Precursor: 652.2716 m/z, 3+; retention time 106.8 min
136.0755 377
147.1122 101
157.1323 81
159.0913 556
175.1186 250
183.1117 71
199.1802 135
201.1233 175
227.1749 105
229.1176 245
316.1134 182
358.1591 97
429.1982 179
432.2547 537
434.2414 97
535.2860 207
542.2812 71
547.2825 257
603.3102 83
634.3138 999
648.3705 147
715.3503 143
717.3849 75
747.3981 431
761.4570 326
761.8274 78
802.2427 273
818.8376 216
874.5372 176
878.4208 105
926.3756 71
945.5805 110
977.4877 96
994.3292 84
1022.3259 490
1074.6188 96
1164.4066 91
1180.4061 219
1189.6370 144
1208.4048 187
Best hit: NGFDQCDYGWLSDASVR plus a sodium ion in place of a proton (+21.982 Da), site not determined
How sure: very likely, 90%
Protein match: Versican core protein (VCAN, P13611); Neutral mass: 1953.793 Da
Matched peaks:
136.0755 377 imm. Y
147.1122 101 ?
157.1323 81 ?
159.0913 556 imm. W
175.1186 250 y1
183.1117 71 int LS-H2O
199.1802 135 ?
201.1233 175 int LS
227.1749 105 ?
229.1176 245 ?
316.1134 182 ?
358.1591 97 ?
429.1982 179 ?
432.2547 537 y4
434.2414 97 ?
535.2860 207 ?
542.2812 71 ?
547.2825 257 y5
603.3102 83 ?
634.3138 999 y6
648.3705 147 ?
715.3503 143 ?
717.3849 75 ?
747.3981 431 y7
761.4570 326 ?
761.8274 78 ?
802.2427 273 b7
818.8376 216 y14^2
874.5372 176 ?
878.4208 105 ?
926.3756 71 ?
945.5805 110 ?
977.4877 96 ?
994.3292 84 a9
1022.3259 490 b9
1074.6188 96 ?
1164.4066 91 ?
1180.4061 219 a10
1189.6370 144 ?
1208.4048 187 b10

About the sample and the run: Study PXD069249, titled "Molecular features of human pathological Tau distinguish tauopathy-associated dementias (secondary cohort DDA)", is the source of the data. Organism: Homo sapiens. Pathological Tau was isolated from post-mortem brain tissue of people with different tauopathies to find disease-specific molecular features. This subset compares progressive supranuclear palsy, corticobasal degeneration and Pick's disease in one brain region (Brodmann area 39). Recorded for this sample: material: brain tissue, Brodmann area 39; extract: sarkosyl-insoluble fraction; clinical group: progressive supranuclear palsy. The digestion used trypsin. Tandem mass spectra were obtained on Q Exactive HF by means of HCD fragmentation.